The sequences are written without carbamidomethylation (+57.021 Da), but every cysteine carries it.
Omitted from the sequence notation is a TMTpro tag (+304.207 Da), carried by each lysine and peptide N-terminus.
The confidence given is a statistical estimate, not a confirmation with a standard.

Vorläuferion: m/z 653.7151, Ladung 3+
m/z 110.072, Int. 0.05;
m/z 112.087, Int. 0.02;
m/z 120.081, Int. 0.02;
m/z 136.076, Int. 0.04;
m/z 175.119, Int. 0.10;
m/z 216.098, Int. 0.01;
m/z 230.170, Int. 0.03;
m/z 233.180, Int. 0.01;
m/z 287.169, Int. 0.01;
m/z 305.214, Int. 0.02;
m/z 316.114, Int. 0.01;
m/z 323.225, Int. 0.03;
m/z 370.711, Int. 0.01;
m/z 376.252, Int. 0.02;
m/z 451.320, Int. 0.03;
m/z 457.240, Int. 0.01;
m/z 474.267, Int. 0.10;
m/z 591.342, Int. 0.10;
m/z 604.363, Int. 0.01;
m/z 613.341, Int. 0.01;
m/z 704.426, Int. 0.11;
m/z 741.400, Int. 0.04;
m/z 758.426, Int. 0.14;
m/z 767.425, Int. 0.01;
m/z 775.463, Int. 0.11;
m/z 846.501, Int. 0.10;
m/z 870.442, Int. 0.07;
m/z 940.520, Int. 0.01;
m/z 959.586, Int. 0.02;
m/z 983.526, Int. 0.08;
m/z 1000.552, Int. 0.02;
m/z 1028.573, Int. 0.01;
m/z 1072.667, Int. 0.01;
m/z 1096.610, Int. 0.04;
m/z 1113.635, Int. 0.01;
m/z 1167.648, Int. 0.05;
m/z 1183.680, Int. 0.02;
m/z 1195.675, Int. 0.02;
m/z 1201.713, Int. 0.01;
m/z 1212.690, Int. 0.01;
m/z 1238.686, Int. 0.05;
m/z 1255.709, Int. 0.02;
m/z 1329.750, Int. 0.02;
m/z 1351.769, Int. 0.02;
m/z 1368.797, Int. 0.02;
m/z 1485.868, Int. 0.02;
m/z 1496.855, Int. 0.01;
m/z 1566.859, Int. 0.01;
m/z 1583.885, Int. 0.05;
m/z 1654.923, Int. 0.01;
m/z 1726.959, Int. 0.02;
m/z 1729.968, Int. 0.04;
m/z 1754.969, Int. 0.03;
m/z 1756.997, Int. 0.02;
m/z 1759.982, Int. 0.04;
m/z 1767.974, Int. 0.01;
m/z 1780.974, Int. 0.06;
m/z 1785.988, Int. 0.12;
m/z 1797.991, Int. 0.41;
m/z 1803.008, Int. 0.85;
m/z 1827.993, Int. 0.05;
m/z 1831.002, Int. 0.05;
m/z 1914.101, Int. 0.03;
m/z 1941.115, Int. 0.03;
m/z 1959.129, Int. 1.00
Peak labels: y1 +R = 175.12, y4 +PTT = 474.27, y6 +QR = 758.43, y8 +LE = 1000.55, y9 +L = 1113.64, y11 +AA = 1255.71, y12 +L = 1368.80, y13 +Q = 1496.86, y14 +S = 1583.89, b1 +A = 376.25, b3 +SQ = 591.34, b4 +L = 704.43, b5 +A = 775.46, b6 +A = 846.50, b7 +L = 959.59, b8 +L = 1072.67, b9 +E = 1201.71, b11 +QR = 1485.87, y4-NH3 = 457.24, y5-NH3 = 613.34, y6-NH3 = 741.40, y6-H2O 2+ = 370.71, y7-NH3 = 870.44, y8-NH3 = 983.53, y9-NH3 = 1096.61, y10-NH3 = 1167.65, y11-NH3 = 1238.69, y12-NH3 = 1351.77, y14-NH3 = 1566.86, prec = 1959.13, R-NH3 immonium = 112.09, tag ion = 305.21
Likeliest peptide: ASQLAALLEQRPTTR (99%)
Mods: only the fixed ones | Calculated monoisotopic mass: 1958.1234 Da | Mass error: +0.1 ppm | Explained intensity: 53% | Cleavages seen: 11 of 14 | Protein match: F-actin-monooxygenase MICAL3-like (LOC103048923, A0A9F5IF36)

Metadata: The sample analysed here came from Python bivittatus. Sample conditions: material: heart ventricle tissue; mixed: pooled feeding timepoints (TMT multiplex). The proteins underwent trypsin digestion. Spectra were acquired on Q Exactive HF-X. The software merged each recognised isotope cluster into one peak at charge 1.